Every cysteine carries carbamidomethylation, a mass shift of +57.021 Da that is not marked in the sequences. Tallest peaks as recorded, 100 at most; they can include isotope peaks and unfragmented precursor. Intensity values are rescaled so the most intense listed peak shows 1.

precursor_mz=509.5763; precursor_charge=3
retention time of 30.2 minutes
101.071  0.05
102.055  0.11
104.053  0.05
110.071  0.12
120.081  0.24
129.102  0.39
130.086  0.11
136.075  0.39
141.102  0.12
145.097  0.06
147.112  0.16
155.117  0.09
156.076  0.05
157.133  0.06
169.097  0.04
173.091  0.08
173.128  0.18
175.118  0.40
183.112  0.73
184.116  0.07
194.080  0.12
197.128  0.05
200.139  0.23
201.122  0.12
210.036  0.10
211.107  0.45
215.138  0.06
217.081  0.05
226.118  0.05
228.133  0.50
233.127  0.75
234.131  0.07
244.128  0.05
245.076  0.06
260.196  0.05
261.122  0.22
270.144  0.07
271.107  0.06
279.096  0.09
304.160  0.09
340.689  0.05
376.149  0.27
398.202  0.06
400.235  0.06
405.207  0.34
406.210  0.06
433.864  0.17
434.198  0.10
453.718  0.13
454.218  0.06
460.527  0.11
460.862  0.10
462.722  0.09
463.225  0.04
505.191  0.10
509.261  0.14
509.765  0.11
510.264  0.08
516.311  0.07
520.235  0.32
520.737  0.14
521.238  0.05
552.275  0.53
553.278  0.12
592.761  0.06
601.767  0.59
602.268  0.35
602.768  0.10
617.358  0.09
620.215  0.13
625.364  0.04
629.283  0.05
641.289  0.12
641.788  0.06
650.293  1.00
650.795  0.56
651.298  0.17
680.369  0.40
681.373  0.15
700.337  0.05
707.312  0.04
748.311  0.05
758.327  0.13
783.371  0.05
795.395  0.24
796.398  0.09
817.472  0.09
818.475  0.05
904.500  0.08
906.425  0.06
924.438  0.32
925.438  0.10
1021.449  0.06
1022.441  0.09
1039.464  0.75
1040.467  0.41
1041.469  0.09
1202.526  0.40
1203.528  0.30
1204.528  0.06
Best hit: LNPYDEDKFTER
Probability: 0.99
Modified residues: none
Error: +1.4 ppm
Share of listed intensity explained: 75%
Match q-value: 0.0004
Order not shown by the fragments: none
Assignments: {"102.055": "imm(E)", "120.081": "imm(F)", "136.075": "imm(Y)", "175.118": "y1", "200.139": "a2", "211.107": "b2-NH3", "217.081": "internal-DE-CO", "228.133": "b2", "233.127": "internal-PY-CO", "234.131": "internal-PY-CO iso1", "244.128": "internal-DK", "245.076": "internal-DE", "261.122": "internal-PY", "279.096": "internal-YD", "304.160": "y2", "340.689": "y5++", "376.149": "internal-PYD", "398.202": "y6++", "405.207": "y3", "406.210": "y3 iso1", "433.864": "y10+++", "434.198": "y10+++ iso1", "453.718": "y7-H2O++", "454.218": "y7-H2O++ iso1", "462.722": "y7++", "463.225": "y7++ iso1", "505.191": "internal-PYDE", "520.235": "y8++", "520.737": "y8++ iso1", "521.238": "y8++ iso2", "552.275": "y4", "553.278": "y4 iso1", "592.761": "y9-H2O++", "601.767": "y9++", "602.268": "y9++ iso1", "602.768": "y9++ iso2", "620.215": "internal-PYDED", "641.289": "y10-H2O++", "641.788": "y10-H2O++ iso1", "650.293": "y10++", "650.795": "y10++ iso1", "651.298": "y10++ iso2", "680.369": "y5", "681.373": "y5 iso1", "707.312": "y11++", "748.311": "internal-PYDEDK", "795.395": "y6", "796.398": "y6 iso1", "906.425": "y7-H2O", "924.438": "y7", "925.438": "y7 iso1", "1021.449": "y8-H2O", "1022.441": "y8-NH3", "1039.464": "y8", "1040.467": "y8 iso1", "1041.469": "y8 iso2", "1202.526": "y9", "1203.528": "y9 iso1", "1204.528": "y9 iso2"}

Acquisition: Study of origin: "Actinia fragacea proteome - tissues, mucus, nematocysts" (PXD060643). Organism of origin: Actinia fragacea. Experimental condition: extract: SDT buffer protein extract, trypsin digest. Digestion protease: trypsin. Instrument used: Q Exactive HF.